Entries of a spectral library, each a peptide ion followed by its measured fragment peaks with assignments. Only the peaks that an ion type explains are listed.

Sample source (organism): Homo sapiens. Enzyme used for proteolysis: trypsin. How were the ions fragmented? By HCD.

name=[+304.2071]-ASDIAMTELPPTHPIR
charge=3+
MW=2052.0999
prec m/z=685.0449
110.071(16.9) [imm(H)]
175.119(17.4) [y1]
213.087(5.4) [int TE-H2O]
231.097(7.3) [int TE]
261.661(3.5) [y4(2+)]
305.215(9.6) [intact tag]
360.712(9.2) [y6(2+)]
368.230(3.6) [y3-NH3]
376.255(5.7) [b1]
385.256(13.5) [y3]
409.238(25.8) [y7(2+)]
433.219(7.2) [int PPTH]
522.314(6.4) [y4]
578.312(60.5) [b3]
623.361(5.6) [y5]
643.355(2.7) [int PPTHPI]
663.405(3.3) [a4]
691.396(51.1) [b4]
720.414(28.4) [y6]
762.433(84.5) [b5]
800.441(13.2) [y7-NH3]
817.467(100.0) [y7]
893.473(14.1) [b6]
930.551(13.8) [y8]
976.514(7.0) [b7-H2O]
994.521(4.7) [b7]
1059.590(7.0) [y9]
1105.552(3.5) [b8-H2O]
1123.562(8.3) [b8]
1160.640(8.4) [y10]
1291.683(3.7) [y11]
END
Chance of being right: 99%

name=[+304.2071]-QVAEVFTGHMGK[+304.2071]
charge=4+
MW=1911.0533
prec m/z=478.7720
110.071(40.8) [imm(H)]
120.081(28.7) [imm(F)]
167.093(9.9) [int GH-CO]
173.092(4.9) [int AE-CO]
195.088(14.0) [int GH]
201.087(10.4) [int AE]
201.123(8.5) [int EV-CO]
229.118(3.8) [int EV]
269.107(3.5) [int HM]
296.135(11.3) [int TGH]
305.215(13.0) [intact tag]
326.129(2.9) [int GHM]
388.725(14.4) [y4(2+)]
405.279(12.2) [a1]
417.236(7.4) [y5(2+)]
433.274(100.0) [b1]
443.203(5.4) [int FTGH]
451.321(11.2) [y1]
467.759(10.6) [y6(2+)]
504.347(9.3) [a2]
508.342(50.4) [y2]
532.342(52.8) [b2]
541.293(13.7) [y7(2+)]
590.827(4.4) [y8(2+)]
603.379(22.5) [b3]
639.382(42.1) [y3]
704.428(3.6) [a4]
732.421(24.9) [b4]
776.441(3.5) [y4]
833.462(5.0) [y5]
934.508(2.6) [y6]
END
Chance of being right: 99%

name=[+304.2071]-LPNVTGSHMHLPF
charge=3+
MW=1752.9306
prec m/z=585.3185
110.071(92.3) [imm(H)]
120.081(13.0) [imm(F)]
201.123(4.6) [int VT]
212.103(11.7) [int PN]
223.155(7.3) [int HL-CO]
241.111(4.0) [int HM-CO]
251.150(6.3) [int HL]
263.139(100.0) [y2]
269.106(7.8) [int HM]
305.215(9.7) [intact tag]
382.190(5.4) [int MHL]
390.304(12.3) [a1]
413.160(3.8) [int GSHM]
418.299(85.9) [b1]
546.809(23.3) [b8-H2O(2+)]
555.814(36.5) [b8(2+)]
601.399(7.0) [a3]
621.334(16.3) [b9(2+)]
629.394(62.8) [b3]
689.863(11.5) [b10(2+)]
700.468(4.3) [a4]
728.461(12.7) [b4]
829.510(4.7) [b5]
886.530(5.6) [b6]
955.554(10.1) [b7-H2O]
973.563(23.7) [b7]
1110.620(5.5) [b8]
1241.661(4.0) [b9]
END
Chance of being right: 99%

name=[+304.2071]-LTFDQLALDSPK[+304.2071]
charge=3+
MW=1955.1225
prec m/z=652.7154
120.081(29.8) [imm(F)]
157.097(2.9) [int SP-CO]
157.134(10.4) [int LA-CO]
185.092(2.4) [int SP]
185.128(8.4) [int LA]
201.123(2.9) [int LD-CO]
203.066(4.8) [int DS]
229.118(5.7) [int LD]
244.093(14.6) [int DQ]
263.103(15.5) [int FD]
274.691(24.7) [y2(2+)]
300.155(2.9) [int ALD]
305.216(10.1) [intact tag]
316.150(2.4) [int LDS]
318.208(3.3) [y3(2+)]
364.150(11.1) [int TFD]
390.305(4.1) [a1]
391.161(4.0) [int FDQ]
418.300(32.9) [b1]
451.322(38.9) [y1]
501.337(9.8) [b2-H2O]
519.348(44.6) [b2]
548.374(72.4) [y2]
617.397(4.1) [y3-H2O]
635.405(27.1) [y3]
638.422(3.3) [a3]
648.409(4.9) [b3-H2O]
666.416(39.2) [b3]
732.420(8.2) [y4-H2O]
750.433(25.2) [y4]
781.443(55.0) [b4]
863.516(10.0) [y5]
881.507(9.1) [a5]
891.487(2.6) [b5-H2O]
892.478(7.5) [b5-NH3]
909.501(100.0) [b5]
916.539(2.5) [y6-H2O]
934.556(5.4) [y6]
1022.585(8.8) [b6]
1093.622(9.5) [b7]
END
Chance of being right: 99%